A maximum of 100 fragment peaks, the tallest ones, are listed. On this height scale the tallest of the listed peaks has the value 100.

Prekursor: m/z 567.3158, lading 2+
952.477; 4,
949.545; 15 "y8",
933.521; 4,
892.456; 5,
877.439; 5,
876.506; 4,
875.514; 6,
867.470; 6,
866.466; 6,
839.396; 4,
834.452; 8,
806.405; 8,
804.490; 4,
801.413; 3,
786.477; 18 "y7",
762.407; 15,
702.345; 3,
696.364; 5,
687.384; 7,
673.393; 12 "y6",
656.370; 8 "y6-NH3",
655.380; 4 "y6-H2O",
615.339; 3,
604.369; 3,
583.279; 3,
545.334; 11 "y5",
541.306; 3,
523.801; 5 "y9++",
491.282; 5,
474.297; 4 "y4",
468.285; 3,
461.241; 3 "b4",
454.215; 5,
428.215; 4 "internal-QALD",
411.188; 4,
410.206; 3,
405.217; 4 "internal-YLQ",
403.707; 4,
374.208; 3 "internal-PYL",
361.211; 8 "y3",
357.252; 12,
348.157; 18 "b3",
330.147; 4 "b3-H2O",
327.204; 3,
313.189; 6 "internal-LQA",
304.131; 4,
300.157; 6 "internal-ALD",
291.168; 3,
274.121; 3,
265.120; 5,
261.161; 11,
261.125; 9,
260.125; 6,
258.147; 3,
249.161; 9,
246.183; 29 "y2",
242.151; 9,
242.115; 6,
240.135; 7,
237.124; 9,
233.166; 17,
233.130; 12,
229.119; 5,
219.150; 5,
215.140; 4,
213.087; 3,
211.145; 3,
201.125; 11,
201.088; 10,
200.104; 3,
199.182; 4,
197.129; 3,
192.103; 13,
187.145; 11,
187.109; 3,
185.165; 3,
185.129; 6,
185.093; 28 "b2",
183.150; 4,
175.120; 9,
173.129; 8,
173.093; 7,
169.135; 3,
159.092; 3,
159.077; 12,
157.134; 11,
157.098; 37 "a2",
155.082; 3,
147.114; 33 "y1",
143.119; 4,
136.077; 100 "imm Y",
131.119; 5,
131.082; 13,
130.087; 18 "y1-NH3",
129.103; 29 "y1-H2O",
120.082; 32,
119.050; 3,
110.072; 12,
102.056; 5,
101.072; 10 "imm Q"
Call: SPYLQALDVK
Probability correct: 99%
Modified residues: none
Elemental formula: C52H84N12O16
Calculated mass: 1132.6128 Da
Error: +3.7 ppm
Intensity explained: 46%
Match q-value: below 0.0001
Source protein: Altered inheritance of mitochondria protein 9, mitochondrial (AIM9, Q5A922)
Residues: 505-514
Order not shown by the fragments: none

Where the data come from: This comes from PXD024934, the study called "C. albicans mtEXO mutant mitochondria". The analysed material came from Candida albicans. Recorded for this sample: material: isolated mitochondria; extract: FASP trypsin digest. Protease used: trypsin. The spectra come from LTQ Orbitrap Elite, and fragmentation was by HCD.